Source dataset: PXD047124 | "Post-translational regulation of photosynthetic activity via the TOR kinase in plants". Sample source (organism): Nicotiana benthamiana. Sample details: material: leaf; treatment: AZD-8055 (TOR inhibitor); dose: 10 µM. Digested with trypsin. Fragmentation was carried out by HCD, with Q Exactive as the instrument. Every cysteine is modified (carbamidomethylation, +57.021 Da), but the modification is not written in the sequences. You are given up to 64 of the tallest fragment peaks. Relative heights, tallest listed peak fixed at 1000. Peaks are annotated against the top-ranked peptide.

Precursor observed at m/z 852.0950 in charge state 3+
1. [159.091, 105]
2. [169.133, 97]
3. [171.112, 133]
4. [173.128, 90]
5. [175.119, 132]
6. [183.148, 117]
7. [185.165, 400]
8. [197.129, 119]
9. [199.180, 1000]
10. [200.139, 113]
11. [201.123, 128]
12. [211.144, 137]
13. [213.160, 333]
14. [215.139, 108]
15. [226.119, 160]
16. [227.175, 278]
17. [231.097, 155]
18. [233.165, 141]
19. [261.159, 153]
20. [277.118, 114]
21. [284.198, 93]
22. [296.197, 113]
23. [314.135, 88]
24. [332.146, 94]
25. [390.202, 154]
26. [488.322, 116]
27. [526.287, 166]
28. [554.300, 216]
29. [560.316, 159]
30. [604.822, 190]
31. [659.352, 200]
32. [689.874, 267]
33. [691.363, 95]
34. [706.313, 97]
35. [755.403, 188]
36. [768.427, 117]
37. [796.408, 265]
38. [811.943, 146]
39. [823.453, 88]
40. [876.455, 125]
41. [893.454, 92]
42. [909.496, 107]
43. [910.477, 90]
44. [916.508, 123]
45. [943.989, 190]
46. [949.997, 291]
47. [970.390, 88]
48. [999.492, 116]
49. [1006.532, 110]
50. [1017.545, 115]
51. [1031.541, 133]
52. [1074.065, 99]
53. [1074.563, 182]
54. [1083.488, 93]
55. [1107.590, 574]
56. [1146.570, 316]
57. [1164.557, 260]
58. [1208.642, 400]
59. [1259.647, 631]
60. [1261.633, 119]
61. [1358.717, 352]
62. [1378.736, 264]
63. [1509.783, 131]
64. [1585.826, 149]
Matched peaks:
  488.32 y4
  916.51 y8
  1031.54 y9 +D
  1146.57 y10 +D
  1259.65 y11 +L
  1358.72 y12 +V
  1585.83 y14 +NL
  1164.56 y20(2+)
  227.18 b2 +II
  284.20 b3 +G
  1083.49 b9
  199.18 a2
Suggested sequence: IIGFDEYMNLVLDDAEEVNVKK
Probability: 0.90
Could also be: none in contention
Modified residues: none
Elemental formula: C114H180N26O38S
Calculated mass: 2553.2673 Da
Precursor error: -1.6 ppm
Share of listed intensity explained: 30%
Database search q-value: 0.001
Order not shown by the fragments: F4-M8, A15-V18, N19-K22